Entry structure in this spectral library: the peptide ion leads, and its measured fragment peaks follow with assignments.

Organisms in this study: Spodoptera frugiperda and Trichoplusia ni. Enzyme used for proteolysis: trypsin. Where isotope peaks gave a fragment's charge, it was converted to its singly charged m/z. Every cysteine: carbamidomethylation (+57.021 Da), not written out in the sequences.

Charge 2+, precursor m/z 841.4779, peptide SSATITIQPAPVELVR
110.07 13
120.08 16
129.10 7
130.09 4
136.08 6
146.06 2
147.11 6
155.08 4 internal AT-H2O
156.08 11
157.06 3 b2-H2O
158.09 3 y1-NH3
167.08 2
169.10 4 internal PA
169.13 3 internal PV-CO
171.11 3
173.09 3 internal AT
174.05 3
175.07 5 b2
175.12 15 y1
181.10 3
186.09 7
187.14 7 internal TI-CO
197.09 3
197.13 6 internal PV
199.11 5
201.12 2
212.10 5
214.12 14
215.14 9 internal TI
216.13 7
228.10 8 b3-H2O
239.11 2
240.13 2
242.11 4
242.15 4 internal IQ
243.11 6
246.11 3 b3
257.12 7
268.16 3 internal APV
270.14 4
276.13 6
285.16 4
298.18 5
311.13 6
323.17 10
326.17 5 internal PVE
329.15 35 b4-H2O
347.16 12 b4
353.18 5
355.20 4
358.17 5
371.17 5
387.27 6 y3
389.18 22
397.21 4 internal APVE
410.20 6
412.18 5
414.23 4
424.22 7
429.21 3
430.19 3
436.26 4
439.25 4 internal PVEL
442.23 13 b5-H2O
454.23 3
498.25 3
501.30 3
502.26 3
507.25 6
525.27 16
543.28 11 b6-H2O
554.24 3
561.29 4 b6
565.24 2
583.25 8
609.30 4
627.31 16
630.36 3
638.35 4
648.37 18
656.37 2 b7-H2O
712.44 7 y6
774.38 8
783.47 5 y7
806.42 5
824.43 18
863.50 3 y8-NH3
880.52 100 y8
889.40 3
990.57 10 y9-H2O
991.56 26 y9-NH3
1008.58 33 y9
1052.47 4
1121.67 20 y10
1123.47 3
1194.54 4
1205.70 3 y11-NH3
1222.72 44 y11
1242.65 2
1335.80 5 y12
Est. probability: 99%

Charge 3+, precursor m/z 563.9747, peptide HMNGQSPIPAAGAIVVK
110.07 45 immonium H
115.09 6
120.08 31
129.07 15
129.10 54 y1-H2O
130.09 20 y1-NH3
136.08 42
141.10 27
147.08 5
147.11 35 y1
157.10 6
157.13 16
158.09 5
159.08 6
159.09 5
169.10 24
169.13 19
173.13 9 y3++
174.05 5
174.11 5
175.12 31
180.10 7
181.10 5
183.11 5
183.15 21
185.09 5
185.13 10
185.16 8
187.07 6
193.11 5
197.13 20
199.11 6
201.12 30
204.13 11
211.14 6
212.10 5
213.16 5
215.14 13
225.10 10
226.12 8
227.10 14
229.12 7
240.10 27
240.13 12 internal PAA
241.08 5
242.15 8 internal GAI
244.17 13
245.08 5
246.18 10 y2
251.10 84
258.11 32
261.16 13
269.11 15 b2
272.17 22
279.10 13
288.20 14
300.15 11
313.19 9 internal AGAI
332.19 11
340.19 10
341.22 5
345.25 8 y3
365.14 5 b3-H2O
368.19 32 internal PAAGA
394.12 11
398.20 12
412.25 8
416.22 48
431.26 8
440.17 5 b4
453.28 8
457.20 7
481.28 32 internal PAAGAI
499.31 27
529.29 6
546.29 9
568.23 16 b5
580.35 22
586.39 8 y6
588.34 5
620.22 10
627.28 6
637.25 100 b6-H2O
655.26 56 b6
657.43 22 y7
660.37 9
716.41 5
728.46 19 y8
729.37 5
755.38 21
755.40 13
825.52 78 y9
837.40 9 a8
847.44 7
865.40 14 b8
932.45 5
941.40 5
944.52 8
990.58 5
1027.46 6
Est. probability: 99%

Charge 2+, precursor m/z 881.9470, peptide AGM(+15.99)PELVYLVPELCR
115.09 1
120.05 5
124.04 1
128.08 2
129.07 2 b2
131.02 1
136.08 2 immonium Y
148.04 2
158.09 2 y1-NH3
175.12 15 y1
181.10 2
184.07 1
185.16 2 internal LV-CO
188.04 1
197.09 2
197.13 2 internal VP
199.11 11 internal PE-CO
205.06 3 internal GM(+15.99)
210.09 2
212.10 9 b3-CH4SO
213.16 2 internal LV
227.10 53 internal PE
228.13 1
243.13 2 internal EL
244.13 5
245.09 6 internal M(+15.99)P
258.09 2 b3-H2O
263.14 3 internal VY
274.12 3
276.10 30 b3
277.15 3 internal YL
312.19 4
318.12 4 y2-NH3
326.17 2 internal VPE
330.15 3
335.15 6 y2
340.19 65 internal PEL
344.16 7
357.21 3
374.14 4 internal M(+15.99)PE
375.17 5
376.22 7 internal LVY
389.18 3
410.20 2
411.26 11
421.24 2
431.16 2 internal GM(+15.99)PE
431.21 3 y3-NH3
438.20 9 b5-CH4SO
439.25 19 internal PELV
443.23 2
448.23 19 y3
484.18 2 b5-H2O
487.22 2
488.25 2
489.31 2 internal LVYL
500.22 3 internal PELC
502.20 8 b5
518.23 2
523.29 6
544.24 3
551.28 17 b6-CH4SO
567.31 2
570.26 2
574.32 4
577.27 2 y4
587.29 3 a6
597.27 3 b6-H2O
602.32 6 internal PELVY
614.30 3
615.28 10 b6
622.36 5
632.34 1
643.31 2
650.35 12 b7-CH4SO
657.30 18 y5-NH3
674.33 100 y5
686.35 1 a7
687.41 4
714.35 4 b7
715.41 7 internal PELVYL
756.37 3 y6-NH3
773.40 43 y6
813.41 2 b8-CH4SO
814.47 2
877.41 3 b8
886.48 40 y7
926.50 2 b9-CH4SO
990.49 2 b9
1025.56 2 b10-CH4SO
1032.52 2 y8-NH3
1049.54 99 y8
1148.61 52 y9
1261.70 25 y10
1372.73 1 y11-H2O
1390.74 6 y11
1451.76 1
1487.79 46 y12
1569.83 2
1698.88 17
Est. probability: 99%

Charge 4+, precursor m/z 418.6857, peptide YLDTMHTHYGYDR
110.07 30 immonium H
112.09 3 immonium R-NH3
113.07 4
115.09 3
116.07 2
119.05 14
120.08 16
127.09 2
129.10 16
130.09 12
136.08 100 immonium Y
141.10 3
144.07 4
145.10 19
147.04 6
147.11 16
155.08 2
156.08 2
157.10 2
157.13 13
158.09 8 y1-NH3
169.10 3
169.13 9
171.11 2
173.09 9
174.06 5
175.12 58 y1
183.11 4
183.15 10
185.13 5
185.17 13
189.09 4
197.13 5
199.18 3
201.12 6
211.14 3
213.16 3
217.08 3
217.13 3
229.12 3
237.12 5
239.11 6
242.15 2
244.17 4
245.13 3
249.16 8 a2
260.20 6
269.11 4
272.13 3 y2-H2O
276.15 3
284.17 3
289.16 23
297.16 2
327.69 5
343.20 2
366.14 4
370.15 3 internal TMH
383.17 4
400.19 8
401.18 9
401.23 3
402.22 5
428.23 2
436.19 2
449.21 2
453.21 4 y3
474.24 2
486.29 6
497.28 2
510.23 14 y4
524.73 4 y8++
525.28 8
543.31 5
544.32 14
562.30 4
563.30 7
572.38 2
582.30 15
627.38 9
650.36 6
654.39 2
655.38 26
673.29 13 y5
681.37 3
721.40 4
723.39 2
778.42 18
810.35 12 y6
837.48 73
866.48 10
911.40 9 y7
967.53 17
995.52 36
1030.45 9 y8-H2O
1048.46 3 y8
1080.61 4
1108.61 3
1179.49 3 y9
1377.56 3 y11-H2O
1395.57 4 y11
Est. probability: 99%